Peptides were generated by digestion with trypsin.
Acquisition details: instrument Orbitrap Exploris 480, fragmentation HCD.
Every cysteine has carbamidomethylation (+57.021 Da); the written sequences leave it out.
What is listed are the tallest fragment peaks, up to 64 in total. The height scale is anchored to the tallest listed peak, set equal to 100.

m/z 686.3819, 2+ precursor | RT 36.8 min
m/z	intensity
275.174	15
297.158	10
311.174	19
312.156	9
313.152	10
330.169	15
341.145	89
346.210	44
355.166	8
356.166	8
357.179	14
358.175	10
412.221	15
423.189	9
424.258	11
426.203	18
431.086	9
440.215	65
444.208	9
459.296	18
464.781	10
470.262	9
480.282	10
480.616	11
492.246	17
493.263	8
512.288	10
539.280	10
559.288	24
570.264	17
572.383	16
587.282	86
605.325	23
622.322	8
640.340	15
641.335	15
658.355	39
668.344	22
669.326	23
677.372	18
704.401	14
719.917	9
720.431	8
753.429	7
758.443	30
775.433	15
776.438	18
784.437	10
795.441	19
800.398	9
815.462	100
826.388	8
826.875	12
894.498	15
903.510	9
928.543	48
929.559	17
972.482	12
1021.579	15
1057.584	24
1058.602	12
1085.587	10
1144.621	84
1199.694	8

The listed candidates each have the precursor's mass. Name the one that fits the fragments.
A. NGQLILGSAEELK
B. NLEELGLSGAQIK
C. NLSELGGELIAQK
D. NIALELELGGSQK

Candidate C. Matched b and y ions stand at 1 for A, 3 for B, 11 for C and 2 for D.

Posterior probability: 0.90
Fragment matches: [(275.174, "y2"), (297.158, "b3-H2O"), (312.156, "internal-LSE-H2O"), (330.169, "internal-LSE"), (346.210, "y3"), (357.179, "internal-ELGG"), (426.203, "b4-H2O"), (444.208, "b4"), (459.296, "y4"), (464.781, "y9²⁺"), (539.280, "b5-H2O"), (572.383, "y5"), (677.372, "p-H2O²⁺"), (758.443, "y7"), (815.462, "y8"), (928.543, "y9"), (1057.584, "y10"), (1144.621, "y11")]